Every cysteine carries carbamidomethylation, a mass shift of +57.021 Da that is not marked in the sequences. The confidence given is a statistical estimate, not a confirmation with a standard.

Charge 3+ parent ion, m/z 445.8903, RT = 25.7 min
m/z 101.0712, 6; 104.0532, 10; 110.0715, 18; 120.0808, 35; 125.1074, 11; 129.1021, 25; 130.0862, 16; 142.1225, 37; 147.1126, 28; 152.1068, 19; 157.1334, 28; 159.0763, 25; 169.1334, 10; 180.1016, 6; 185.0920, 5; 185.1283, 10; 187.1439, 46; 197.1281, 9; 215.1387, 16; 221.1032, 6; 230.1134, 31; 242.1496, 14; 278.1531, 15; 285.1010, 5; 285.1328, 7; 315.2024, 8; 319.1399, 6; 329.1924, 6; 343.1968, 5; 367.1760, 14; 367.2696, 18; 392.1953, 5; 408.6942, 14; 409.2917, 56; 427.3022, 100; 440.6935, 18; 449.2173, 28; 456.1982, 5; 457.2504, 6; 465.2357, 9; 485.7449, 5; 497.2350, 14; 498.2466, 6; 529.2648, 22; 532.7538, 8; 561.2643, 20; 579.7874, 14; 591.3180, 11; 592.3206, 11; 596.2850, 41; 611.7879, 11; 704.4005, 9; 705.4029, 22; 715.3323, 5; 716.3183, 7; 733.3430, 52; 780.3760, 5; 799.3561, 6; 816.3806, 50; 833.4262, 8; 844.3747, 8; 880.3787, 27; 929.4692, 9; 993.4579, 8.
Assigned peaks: y1+ at 147.1126 | y2+ at 278.1531 | y3+ at 392.1953 | y4+ at 449.2173 | y5+ at 596.2850 | y6+ at 733.3430 | y6++ at 367.1760 | y7+ at 880.3787 | y7++ at 440.6935 | y8+ at 993.4579 | y8++ at 497.2350 | y9++ at 532.7538 | y10++ at 561.2643 | y11++ at 611.7879 | b2+ at 215.1387 | b4+ at 343.1968 | y1-H2O+ at 129.1021 | y1-NH3+ at 130.0862 | y6-NH3+ at 716.3183 | y7-CH4SO+ at 816.3806 | y7-CH4SO++ at 408.6942 | y8-CH4SO+ at 929.4692 | y8-CH4SO++ at 465.2357 | y10-CH4SO++ at 529.2648 | y11-CH4SO++ at 579.7874 | b2-H2O+ at 197.1281 | a2+ at 187.1439 | a4+ at 315.2024 | internal AI-CO at 157.1334 | internal TG at 159.0763 | internal AI at 185.1283 | internal TGA at 230.1134 | internal GAI at 242.1496 | internal M[+15.9949]H at 285.1010 | internal HF at 285.1328 | internal FGN at 319.1399 | internal HFGN at 456.1982 | imm. M at 104.0532 | imm. H at 110.0715 | imm. F at 120.0808
Match: LTGAIM[+15.9949]HFGNMK (0.99)
PTMs: oxidation on M6 | Chemical formula: C58H94N16O16S2 | Precursor error: +1.2 ppm | Precursor neutral mass: 1334.649 Da | Stretches of unproven order: none

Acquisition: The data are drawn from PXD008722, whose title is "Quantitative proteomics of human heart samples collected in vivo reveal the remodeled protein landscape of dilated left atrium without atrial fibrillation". Sample from Homo sapiens. Experimental condition: material: right atrium biopsy; clinical group: mitral valve regurgitation; fraction: 5. Peptides were generated by digestion with trypsin. MS/MS on Q Exactive, fragmentation by HCD.